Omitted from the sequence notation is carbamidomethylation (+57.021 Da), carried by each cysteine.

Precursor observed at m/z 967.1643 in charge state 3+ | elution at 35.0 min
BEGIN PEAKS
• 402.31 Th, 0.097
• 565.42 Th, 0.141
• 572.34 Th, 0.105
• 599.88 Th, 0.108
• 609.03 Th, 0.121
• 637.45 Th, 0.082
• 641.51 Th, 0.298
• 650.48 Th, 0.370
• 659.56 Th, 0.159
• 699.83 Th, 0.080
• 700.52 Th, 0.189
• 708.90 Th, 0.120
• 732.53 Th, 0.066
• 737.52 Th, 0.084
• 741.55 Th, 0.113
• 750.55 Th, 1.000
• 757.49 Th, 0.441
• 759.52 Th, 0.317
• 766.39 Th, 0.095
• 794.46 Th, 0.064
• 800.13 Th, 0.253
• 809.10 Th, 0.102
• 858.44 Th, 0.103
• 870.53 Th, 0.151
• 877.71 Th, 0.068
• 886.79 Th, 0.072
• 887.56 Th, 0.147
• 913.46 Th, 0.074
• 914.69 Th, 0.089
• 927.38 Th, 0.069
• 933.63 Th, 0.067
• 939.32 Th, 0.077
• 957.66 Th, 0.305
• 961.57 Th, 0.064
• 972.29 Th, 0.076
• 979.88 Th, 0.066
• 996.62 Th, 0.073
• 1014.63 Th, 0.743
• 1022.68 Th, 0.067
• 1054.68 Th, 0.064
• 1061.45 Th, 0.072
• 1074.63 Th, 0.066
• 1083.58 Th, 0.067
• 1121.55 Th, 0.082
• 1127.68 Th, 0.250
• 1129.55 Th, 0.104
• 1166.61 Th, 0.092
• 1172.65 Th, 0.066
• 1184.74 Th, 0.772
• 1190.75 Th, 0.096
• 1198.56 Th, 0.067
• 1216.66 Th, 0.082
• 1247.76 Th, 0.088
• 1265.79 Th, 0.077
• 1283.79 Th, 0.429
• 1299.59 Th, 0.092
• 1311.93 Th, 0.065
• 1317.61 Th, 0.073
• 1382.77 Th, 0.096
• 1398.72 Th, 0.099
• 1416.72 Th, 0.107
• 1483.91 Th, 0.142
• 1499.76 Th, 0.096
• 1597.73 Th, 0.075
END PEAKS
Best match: HFQSHEFTDSTVTVVGLGSIGQAVVQR, probability 0.99
PTMs: none | Elemental formula: C127H199N37O41 | Calculated mass: 2898.4624 Da | Backbone bonds with an ion: 18 of 26 | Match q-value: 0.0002
Fragment matches: y3 402.31, y5 572.34, y6 700.52, y7 757.49, y8 870.53, y9 957.66, y10 1014.63, y11 1127.68, y12 1184.74, y13 1283.79, y14 1382.77, y15 1483.91, b5 637.45, b6 766.39, b7 913.46, b9 1129.55, b9++ 565.42, b10 1216.66, b10++ 609.03, b11 1317.61, b11++ 659.56, b12 1416.72, b12++ 708.90, b13++ 759.52, b14++ 809.10, b15++ 858.44, b18++ 972.29, y13-H2O 1265.79, b10-H2O 1198.56, b11-H2O++ 650.48, b12-H2O 1398.72, b13-H2O 1499.76, b13-H2O++ 750.55, b11-H2O or b25++ 1299.59

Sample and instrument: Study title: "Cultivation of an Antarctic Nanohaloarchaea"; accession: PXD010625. The study cultivates the Antarctic nanohaloarchaeon Candidatus Nanohaloarchaeum antarcticus and shows it depends on the haloarchaeal host Halorubrum lacusprofundi. Proteomics of an enrichment co-culture rich in the nanohaloarchaeon assessed its metabolic pathways and the very large SPEARE protein. Protein from one culture was separated by gel electrophoresis into molecular-weight slices, and each slice was analysed. The sample: run type: fraction series; organism: Candidatus Nanohaloarchaeum antarcticus with Halorubrum lacusprofundi (enrichment co-culture); material: cells (whole cell protein extract); extract: SDS-PAGE gel slice, in-gel trypsin digest; fraction: gel slice below 52 kDa. The digesting enzyme was trypsin. The spectra were recorded on Orbitrap Fusion Lumos. Fragment m/z values are accurate only to about 0.5.